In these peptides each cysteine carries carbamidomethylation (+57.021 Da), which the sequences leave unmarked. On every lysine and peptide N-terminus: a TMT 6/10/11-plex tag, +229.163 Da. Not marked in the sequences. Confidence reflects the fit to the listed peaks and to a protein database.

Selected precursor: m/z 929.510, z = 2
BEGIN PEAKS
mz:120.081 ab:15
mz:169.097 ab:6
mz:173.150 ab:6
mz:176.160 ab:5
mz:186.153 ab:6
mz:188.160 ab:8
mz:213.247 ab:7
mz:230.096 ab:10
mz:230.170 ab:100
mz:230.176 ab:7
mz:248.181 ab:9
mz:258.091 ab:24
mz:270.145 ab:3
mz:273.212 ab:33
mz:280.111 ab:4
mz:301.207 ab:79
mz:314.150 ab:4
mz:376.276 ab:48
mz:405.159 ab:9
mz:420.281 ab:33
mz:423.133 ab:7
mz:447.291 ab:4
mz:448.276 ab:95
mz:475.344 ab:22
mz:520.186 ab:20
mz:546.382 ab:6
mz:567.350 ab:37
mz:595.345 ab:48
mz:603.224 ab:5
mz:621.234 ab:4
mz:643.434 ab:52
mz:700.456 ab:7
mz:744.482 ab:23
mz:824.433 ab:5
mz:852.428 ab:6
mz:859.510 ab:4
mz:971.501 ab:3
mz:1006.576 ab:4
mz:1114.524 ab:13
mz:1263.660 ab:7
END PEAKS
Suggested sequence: AFFPCFDTPAVK
Certainty: 0.90
Elemental formula: C83[13C]8H134N16[15N]2O21S | Calculated mass: 1856.9901 Da | Matched intensity: 91% | Bonds covered: 10 of 11 | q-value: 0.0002 | From protein: Aminopeptidase B (Rnpep, Q8VCT3) | Location: 177-188 | Neutral mass: 1857.005 Da | Stretches of unproven order: P4-C5
Explained peaks: 120.08 is immonium F; 169.10 is internal PA; 230.10 is internal PC-CO; 230.17 is whole tag; 258.09 is internal PC; 270.15 is internal TPA; 273.21 is a1+; 301.21 is b1+; 376.28 is y1+; 405.16 is internal FPC; 420.28 is a2+; 423.13 is internal CFD; 448.28 is b2+; 475.34 is y2+; 520.19 is internal PCFD; 546.38 is y3+; 567.35 is a3+; 595.35 is b3+; 621.23 is internal PCFDT; 643.43 is y4+; 744.48 is y5+; 824.43 is a5+; 852.43 is b5+; 859.51 is y6+; 1006.58 is y7+; 1114.52 is b7+; 1263.66 is y9+

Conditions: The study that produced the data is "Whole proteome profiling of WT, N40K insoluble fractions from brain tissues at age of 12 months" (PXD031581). Sample species: Mus musculus. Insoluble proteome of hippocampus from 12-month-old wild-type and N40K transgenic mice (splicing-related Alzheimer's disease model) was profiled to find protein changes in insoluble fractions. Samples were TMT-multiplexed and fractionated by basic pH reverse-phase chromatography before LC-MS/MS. Conditions of this sample: run type: fraction series; material: hippocampus; time: 12 months of age; extract: RIPA-insoluble fraction (8 M urea, 2% SDS); tmt mix: wild type and N40K transgenic; fraction: 33. Digestion protease: trypsin. Note that the data were acquired on Q Exactive HF with HCD fragmentation.